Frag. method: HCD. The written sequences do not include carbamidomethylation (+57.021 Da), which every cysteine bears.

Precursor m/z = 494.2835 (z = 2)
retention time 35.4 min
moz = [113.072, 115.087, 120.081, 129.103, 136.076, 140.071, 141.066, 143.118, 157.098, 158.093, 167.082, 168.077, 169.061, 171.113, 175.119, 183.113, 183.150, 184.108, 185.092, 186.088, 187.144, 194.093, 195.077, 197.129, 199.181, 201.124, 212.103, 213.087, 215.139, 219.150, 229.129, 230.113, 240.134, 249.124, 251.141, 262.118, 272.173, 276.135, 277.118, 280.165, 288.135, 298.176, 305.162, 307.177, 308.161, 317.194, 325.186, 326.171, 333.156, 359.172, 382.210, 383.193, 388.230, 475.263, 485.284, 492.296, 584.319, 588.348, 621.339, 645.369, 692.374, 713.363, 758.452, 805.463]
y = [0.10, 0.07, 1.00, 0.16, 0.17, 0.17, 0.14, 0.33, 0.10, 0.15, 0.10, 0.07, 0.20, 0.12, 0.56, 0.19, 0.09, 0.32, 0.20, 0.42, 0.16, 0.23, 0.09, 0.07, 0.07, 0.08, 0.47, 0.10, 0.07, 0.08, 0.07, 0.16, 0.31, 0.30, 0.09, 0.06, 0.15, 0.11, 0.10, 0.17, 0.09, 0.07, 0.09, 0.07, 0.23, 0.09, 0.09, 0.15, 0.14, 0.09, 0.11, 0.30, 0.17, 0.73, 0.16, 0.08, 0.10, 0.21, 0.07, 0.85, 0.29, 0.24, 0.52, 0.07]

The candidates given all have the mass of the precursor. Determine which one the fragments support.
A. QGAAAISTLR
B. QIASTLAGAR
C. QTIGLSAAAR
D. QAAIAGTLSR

Option C. Matched b and y ions: 2 for A, 2 for B, 8 for C and 1 for D.

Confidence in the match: high
Annotated peaks:
  175.119 y1 +R
  317.194 y3 +AA
  388.230 y4 +A
  475.263 y5 +S
  588.348 y6 +L
  645.369 y7 +G
  758.452 y8 +I
  230.113 b2 +QT
  158.093 y1-NH3
  229.129 y2-NH3
  212.103 b2-H2O
  213.087 b2-NH3
  325.186 b3-H2O
  326.171 b3-NH3
  382.210 b4-H2O
  383.193 b4-NH3